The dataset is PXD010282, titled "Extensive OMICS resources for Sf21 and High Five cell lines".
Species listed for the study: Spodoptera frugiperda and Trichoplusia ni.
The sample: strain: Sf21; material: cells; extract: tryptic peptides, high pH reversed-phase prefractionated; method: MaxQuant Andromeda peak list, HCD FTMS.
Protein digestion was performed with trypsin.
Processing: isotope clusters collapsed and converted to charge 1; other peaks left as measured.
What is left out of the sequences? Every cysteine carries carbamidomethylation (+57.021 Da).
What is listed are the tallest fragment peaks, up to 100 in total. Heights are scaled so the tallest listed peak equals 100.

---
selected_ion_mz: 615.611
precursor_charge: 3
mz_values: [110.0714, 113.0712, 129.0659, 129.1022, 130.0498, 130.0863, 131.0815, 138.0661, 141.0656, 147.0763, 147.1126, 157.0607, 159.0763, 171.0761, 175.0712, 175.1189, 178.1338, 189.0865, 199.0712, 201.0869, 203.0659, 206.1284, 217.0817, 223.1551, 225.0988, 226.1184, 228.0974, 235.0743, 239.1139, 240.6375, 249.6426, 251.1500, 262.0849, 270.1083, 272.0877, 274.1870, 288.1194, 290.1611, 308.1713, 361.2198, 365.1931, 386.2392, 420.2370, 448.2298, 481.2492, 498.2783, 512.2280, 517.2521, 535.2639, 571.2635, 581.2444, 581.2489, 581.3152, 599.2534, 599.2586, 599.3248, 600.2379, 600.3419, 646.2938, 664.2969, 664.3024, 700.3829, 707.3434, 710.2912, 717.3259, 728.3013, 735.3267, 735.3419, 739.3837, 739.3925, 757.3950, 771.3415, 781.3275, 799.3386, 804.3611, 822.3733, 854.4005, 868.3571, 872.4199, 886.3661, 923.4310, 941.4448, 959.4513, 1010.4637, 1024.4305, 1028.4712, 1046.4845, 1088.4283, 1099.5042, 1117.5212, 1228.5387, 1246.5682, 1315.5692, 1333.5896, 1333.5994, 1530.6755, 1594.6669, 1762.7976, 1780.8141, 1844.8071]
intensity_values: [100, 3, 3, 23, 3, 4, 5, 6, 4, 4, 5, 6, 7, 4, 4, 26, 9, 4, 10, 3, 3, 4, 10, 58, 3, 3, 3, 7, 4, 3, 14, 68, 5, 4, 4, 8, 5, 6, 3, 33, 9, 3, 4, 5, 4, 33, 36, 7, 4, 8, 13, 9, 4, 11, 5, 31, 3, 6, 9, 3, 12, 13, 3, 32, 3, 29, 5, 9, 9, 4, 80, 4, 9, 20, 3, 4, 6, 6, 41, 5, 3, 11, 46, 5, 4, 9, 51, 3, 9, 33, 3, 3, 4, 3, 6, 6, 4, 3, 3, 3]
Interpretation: HLGGM[Oxidation]SEASSDGTTHSVR
Confidence in the match: firm
Chemical formula: C72H117N25O30S
Bond coverage: 15 of 17
Observed mass: 1843.811 Da
Specificity: one end was not made by the enzyme
Identified fragments: 110.07: H immonium, 131.08: int(AS-CO), 141.07: int(AS-H2O), 147.08: int(SS-CO), 157.06: int(SS-H2O), 159.08: int(AS), 175.07: int(SS), 175.12: y(1), 189.09: int(SE-CO), 199.07: int(SE-H2O), 201.09: int(EA), 203.07: int(SD), 217.08: int(SE), 223.16: a(2), 225.10: int(HS), 235.07: int(M[Oxidation]S), 239.11: int(TH), 240.64: y(4)-H2O 2+, 249.64: y(4) 2+, 251.15: b(2), 262.08: int(GGM[Oxidation]), 270.11: int(SEA-H2O), 274.19: y(2), 288.12: int(SEA), 290.16: b(3)-H2O, 308.17: b(3), 361.22: y(3), 365.19: b(4), 448.23: b(5)-CH4SO, 481.25: y(4)-NH3, 498.28: y(4), 512.23: b(5), 535.26: b(6)-CH4SO, 571.26: a(6), 581.25: b(6)-H2O, 581.32: y(5)-H2O, 599.26: b(6), 599.32: y(5), 664.30: b(7)-CH4SO, 710.29: b(7)-H2O, 728.30: b(7), 735.34: b(8)-CH4SO, 739.38: y(7)-H2O, 757.40: y(7), 771.34: a(8), 781.33: b(8)-H2O, 799.34: b(8), 822.37: b(9)-CH4SO, 868.36: b(9)-H2O, 872.42: y(8), 886.37: b(9), 941.44: y(9)-H2O, 959.45: y(9), 1024.43: b(11)-CH4SO, 1028.47: y(10)-H2O, 1046.48: y(10), 1088.43: b(11), 1099.50: y(11)-H2O, 1117.52: y(11), 1246.57: y(12), 1333.60: y(13), 1530.68: y(16)-CH4SO, 1594.67: y(16), 1844.81: prec